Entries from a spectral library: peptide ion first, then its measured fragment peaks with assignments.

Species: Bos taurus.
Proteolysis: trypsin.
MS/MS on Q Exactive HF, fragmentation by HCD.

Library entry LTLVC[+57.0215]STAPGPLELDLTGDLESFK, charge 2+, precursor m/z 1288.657
    197.124  4.8
    215.139  7.4 "b2+"
    310.204  22.4
    328.222  5.9 "b3+"
    331.106  5.5
    381.207  5.4
    402.142  4.6
    427.291  7.5 "b4+"
    494.260  5.3 "int. PGPLE"
    607.343  5.1 "int. PGPLEL"
    623.338  5.9 "y5+"
    628.341  10.6
    697.331  4.8
    715.343  6.1
    722.368  8.7
    729.364  5.0
    739.380  5.0
    795.387  10.2 "y7+"
    810.418  4.6
    828.430  6.7 "b8-H2O+"
    865.944  10.0 "y16++"
    896.434  9.6 "y8+"
    1009.518  15.3 "y9+"
    1026.553  5.8
    1108.546  11.1
    1124.542  10.3 "y10+"
    1237.628  9.5 "y11+"
    1350.675  6.2
    1366.671  5.9 "y12+"
    1576.807  10.1 "y14+"
    1633.834  9.7 "y15+"
    1712.886  7.5
    1713.861  6.6 "y16-NH3+"
    1730.890  100.0 "y16+"
    1731.871  81.3
    1732.838  25.0
    1801.925  12.4 "y17+"
    1902.959  4.5 "y18+"
    1990.007  4.7 "y19+"
    2151.050  4.6
Chance of being right: 0.99

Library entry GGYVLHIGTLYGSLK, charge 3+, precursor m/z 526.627
    110.071  21.9 "imm(H)"
    120.081  26.2
    129.102  12.1 "y1-H2O+"
    136.076  56.1 "imm(Y)"
    147.113  14.1 "y1+"
    159.092  8.5
    175.119  21.6
    185.164  16.0
    193.098  10.8
    201.123  12.8
    213.160  11.5
    221.128  100.0
    223.157  8.4
    227.104  8.6
    229.120  11.8
    232.143  7.0
    249.123  62.9
    251.123  11.1
    251.153  17.5
    260.197  11.8 "y2+"
    268.165  11.4
    278.114  6.6 "b3+"
    342.201  6.4
    348.189  10.1
    350.218  14.4 "int. VLH"
    363.180  7.6
    404.248  10.9 "y4+"
    462.252  13.3
    518.289  9.6
    544.806  10.7 "y10++"
    567.313  10.5 "y5+"
    589.331  13.6
    591.290  29.0
    704.374  39.9
    705.377  58.9
    803.440  27.3
    804.444  65.5
    807.434  7.3
    838.463  21.0 "y8+"
    951.544  20.2 "y9+"
Chance of being right: 0.99